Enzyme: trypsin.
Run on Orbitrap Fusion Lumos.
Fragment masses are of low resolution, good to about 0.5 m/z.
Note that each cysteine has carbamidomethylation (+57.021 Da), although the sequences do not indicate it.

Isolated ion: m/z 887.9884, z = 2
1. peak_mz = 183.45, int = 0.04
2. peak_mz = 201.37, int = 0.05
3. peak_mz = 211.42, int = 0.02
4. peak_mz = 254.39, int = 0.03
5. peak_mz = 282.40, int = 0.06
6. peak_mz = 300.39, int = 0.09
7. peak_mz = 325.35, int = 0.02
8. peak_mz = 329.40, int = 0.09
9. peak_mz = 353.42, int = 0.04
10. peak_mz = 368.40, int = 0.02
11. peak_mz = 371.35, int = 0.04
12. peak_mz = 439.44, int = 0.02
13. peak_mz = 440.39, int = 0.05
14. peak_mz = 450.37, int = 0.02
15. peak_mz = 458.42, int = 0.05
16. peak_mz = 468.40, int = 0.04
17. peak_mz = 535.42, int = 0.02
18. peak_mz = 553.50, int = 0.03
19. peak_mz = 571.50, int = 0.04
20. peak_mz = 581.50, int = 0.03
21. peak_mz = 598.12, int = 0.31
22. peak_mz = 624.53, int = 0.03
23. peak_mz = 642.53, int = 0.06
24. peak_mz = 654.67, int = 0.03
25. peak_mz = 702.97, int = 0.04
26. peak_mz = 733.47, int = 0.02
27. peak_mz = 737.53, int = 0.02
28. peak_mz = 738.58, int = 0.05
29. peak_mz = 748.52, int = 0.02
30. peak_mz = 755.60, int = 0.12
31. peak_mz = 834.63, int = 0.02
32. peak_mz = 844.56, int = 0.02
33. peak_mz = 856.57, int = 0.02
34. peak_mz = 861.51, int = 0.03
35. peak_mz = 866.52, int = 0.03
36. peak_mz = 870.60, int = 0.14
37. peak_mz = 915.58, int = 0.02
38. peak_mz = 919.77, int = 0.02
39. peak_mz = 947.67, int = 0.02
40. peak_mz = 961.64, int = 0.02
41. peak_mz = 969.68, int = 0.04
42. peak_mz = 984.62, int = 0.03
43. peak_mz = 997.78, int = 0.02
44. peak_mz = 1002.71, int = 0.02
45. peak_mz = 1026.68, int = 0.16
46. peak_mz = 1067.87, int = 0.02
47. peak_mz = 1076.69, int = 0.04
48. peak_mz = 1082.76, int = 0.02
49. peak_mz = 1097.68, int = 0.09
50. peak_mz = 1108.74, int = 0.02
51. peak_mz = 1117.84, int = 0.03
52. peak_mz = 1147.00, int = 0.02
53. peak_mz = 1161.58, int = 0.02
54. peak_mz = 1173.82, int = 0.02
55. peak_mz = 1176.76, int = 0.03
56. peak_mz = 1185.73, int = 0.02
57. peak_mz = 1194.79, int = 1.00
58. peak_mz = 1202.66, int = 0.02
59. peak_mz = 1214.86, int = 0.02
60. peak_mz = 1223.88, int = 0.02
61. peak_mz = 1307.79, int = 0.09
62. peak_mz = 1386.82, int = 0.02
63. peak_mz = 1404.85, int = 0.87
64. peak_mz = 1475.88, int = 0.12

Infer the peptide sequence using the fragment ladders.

The neutral mass calculated from the precursor m/z 887.9884 and charge 2+ is 1773.962 Da.

With water plus a proton (19.018) as the starting point, the y ladder from the C-terminus reads:
y? 329.40: +310.38 = a gap that fits F + Y, or M(+15.99) + Y (order open)
y? 458.42: +129.02 = E
y? 571.50: +113.08 = L/I
y? 642.53: +71.03 = A
y? 755.60: +113.07 = L/I
y? 870.60: +115.00 = D
y? 969.68: +99.08 = V
y? 1026.68: +57.00 = G
y? 1097.68: +71.00 = A
y? 1194.79: +97.11 = P
y? 1307.79: +113.00 = L/I
y? 1404.85: +97.06 = P
y? 1475.88: +71.03 = A
The gap from the last y ion to the whole peptide (MH+) is 299.09, which corresponds to a gap that fits L/I + W (order open)

b fragments, read from the N-terminus, starting with one proton (1.007):
b2 201.37: +200.36 = a gap that fits A + E, or L/I + S, or T + V (order open)
b3 300.39: +99.02 = V
b4 371.35: +70.96 = A
b5 468.40: +97.05 = P
b6 581.50: +113.10 = L/I

Result: [200.36]VAPLPAGVDLALE[310.38], incomplete where a mass is shown. Any L could be I.

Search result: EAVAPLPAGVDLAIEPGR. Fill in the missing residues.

EA weighs 200.080, for the gap of 200.36.
PGR weighs 310.175, for the gap of 310.38.
Its calculated mass is 1773.962 Da, and the precursor gives 1773.962.

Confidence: secure, 99%
Peak labels:
b2+	201.37
b3-H2O+	282.40
b3+	300.39
y3+	329.40
b4-H2O+	353.42
b4+	371.35
b5-H2O+	450.37
y4+	458.42
b5+	468.40
y5+	571.50
b6+	581.50
y12++	598.12
y6-H2O+	624.53
y6+	642.53
y13++	654.67
y14++	702.97
y7-H2O+	737.53
y7+	755.60
y8+	870.60
y9+	969.68
b11-H2O+	1002.71
y10+	1026.68
y11+	1097.68
y12-H2O+	1176.76
y12+	1194.79
y13+	1307.79
y14+	1404.85
y15+	1475.88